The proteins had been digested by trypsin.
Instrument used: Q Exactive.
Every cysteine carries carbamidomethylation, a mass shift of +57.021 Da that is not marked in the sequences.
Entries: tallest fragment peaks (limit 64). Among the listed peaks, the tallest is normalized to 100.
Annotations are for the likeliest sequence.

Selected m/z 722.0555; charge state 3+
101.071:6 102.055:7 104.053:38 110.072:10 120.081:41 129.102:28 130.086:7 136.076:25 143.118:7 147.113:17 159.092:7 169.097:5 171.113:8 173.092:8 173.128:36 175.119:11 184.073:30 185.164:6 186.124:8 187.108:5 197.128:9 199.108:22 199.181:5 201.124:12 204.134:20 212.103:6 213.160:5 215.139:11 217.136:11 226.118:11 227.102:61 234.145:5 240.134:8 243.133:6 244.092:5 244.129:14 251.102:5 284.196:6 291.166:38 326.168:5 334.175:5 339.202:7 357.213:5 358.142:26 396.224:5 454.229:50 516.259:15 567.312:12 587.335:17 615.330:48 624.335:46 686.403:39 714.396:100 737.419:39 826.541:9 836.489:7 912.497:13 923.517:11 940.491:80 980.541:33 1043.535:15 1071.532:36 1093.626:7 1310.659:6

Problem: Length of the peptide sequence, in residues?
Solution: Residue count: 20.

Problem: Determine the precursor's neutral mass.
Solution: Neutral mass: 2163.145 Da; formula: (m/z − 1.00728) × 3.

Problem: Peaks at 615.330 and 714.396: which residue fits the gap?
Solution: The gap comes to 99.066. The residue that fits is valine (V), residue mass 99.068.

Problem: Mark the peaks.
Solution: immonium E = 102.055; immonium M = 104.053; y1-H2O = 129.102; y1-NH3 = 130.086; immonium Y = 136.076; IG-CO internal = 143.118; y1 = 147.113; IG internal = 171.113; IV-CO internal = 185.164; y2-H2O = 186.124; y2-NH3 = 187.108; VP internal = 197.128; PE-CO internal = 199.108; y2 = 204.134; IV internal = 213.160; GSV-H2O internal = 226.118; PE internal = 227.102; GSV internal = 244.129; YS internal = 251.102; IGI internal = 284.196; y3 = 291.166; VPE internal = 326.168; GIY internal = 334.175; IGSV internal = 357.213; PEM internal = 358.142; y4 = 454.229; b4 = 516.259; y5 = 567.312; a5 = 587.335; b5 = 615.330; y6 = 624.335; a6 = 686.403; b6 = 714.396; y7 = 737.419; y8 = 836.489; a8 = 912.497; y9 = 923.517; b8 = 940.491; y10 = 980.541; a9 = 1043.535; b9 = 1071.532; y11 = 1093.626; b12-H2O = 1310.659

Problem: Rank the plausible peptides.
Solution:
1. RDMIVVPEMIGSVIGIYSGK: 99%